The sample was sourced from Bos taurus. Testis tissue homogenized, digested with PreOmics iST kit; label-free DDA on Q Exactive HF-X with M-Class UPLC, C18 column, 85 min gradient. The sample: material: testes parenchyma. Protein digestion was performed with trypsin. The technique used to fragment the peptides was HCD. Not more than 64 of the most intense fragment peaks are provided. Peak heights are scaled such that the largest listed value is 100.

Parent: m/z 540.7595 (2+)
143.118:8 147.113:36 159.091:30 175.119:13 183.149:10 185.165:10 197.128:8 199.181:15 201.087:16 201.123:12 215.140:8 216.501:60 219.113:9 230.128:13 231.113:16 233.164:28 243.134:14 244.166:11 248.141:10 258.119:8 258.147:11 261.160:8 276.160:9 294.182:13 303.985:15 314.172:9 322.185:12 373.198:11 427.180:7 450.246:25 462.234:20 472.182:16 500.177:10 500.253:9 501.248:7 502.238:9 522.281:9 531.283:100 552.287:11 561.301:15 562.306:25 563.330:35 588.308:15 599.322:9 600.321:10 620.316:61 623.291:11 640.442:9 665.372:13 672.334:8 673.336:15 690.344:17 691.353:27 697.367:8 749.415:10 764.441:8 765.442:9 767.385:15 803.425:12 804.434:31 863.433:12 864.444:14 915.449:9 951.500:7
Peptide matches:
#1 ESDWLQFR | good, 90%
Error: +0.8 ppm; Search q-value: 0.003; Order taken from the database: E1-S2
Peak assignments: y1+ at 175.119 | y2+ at 322.185 | y3+ at 450.246 | y4+ at 563.330 | y5+ at 749.415 | y6+ at 864.444 | b4-H2O+ at 500.177 | imm. W at 159.091